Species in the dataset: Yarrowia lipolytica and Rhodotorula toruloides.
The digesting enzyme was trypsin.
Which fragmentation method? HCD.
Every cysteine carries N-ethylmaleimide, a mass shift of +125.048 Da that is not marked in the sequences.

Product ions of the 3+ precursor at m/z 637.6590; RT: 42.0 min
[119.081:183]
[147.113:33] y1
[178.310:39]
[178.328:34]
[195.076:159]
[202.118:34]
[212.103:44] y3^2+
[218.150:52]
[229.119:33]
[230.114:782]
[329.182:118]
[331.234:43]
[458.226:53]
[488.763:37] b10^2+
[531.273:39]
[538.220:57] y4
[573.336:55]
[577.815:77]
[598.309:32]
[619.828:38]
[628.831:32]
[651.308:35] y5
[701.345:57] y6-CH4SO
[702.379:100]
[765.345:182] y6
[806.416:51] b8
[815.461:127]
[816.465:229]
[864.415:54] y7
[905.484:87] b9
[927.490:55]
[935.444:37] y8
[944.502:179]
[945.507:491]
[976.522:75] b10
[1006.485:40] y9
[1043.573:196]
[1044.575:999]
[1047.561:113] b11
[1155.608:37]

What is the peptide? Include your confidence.
LAQTHPSAVAAVNLDM[+15.9949]EK (prob. 0.99)
Apparently also in the isolation window: TQVELENQIAK [z=2] - 218.150 (y2) | 230.114 (b2) | 329.182 (b3) | 331.234 (y3) | 458.226 (b4) | 573.336 (y5) | 702.379 (y6) | 815.461 (y7) | 944.502 (y8) | 1043.573 (y9)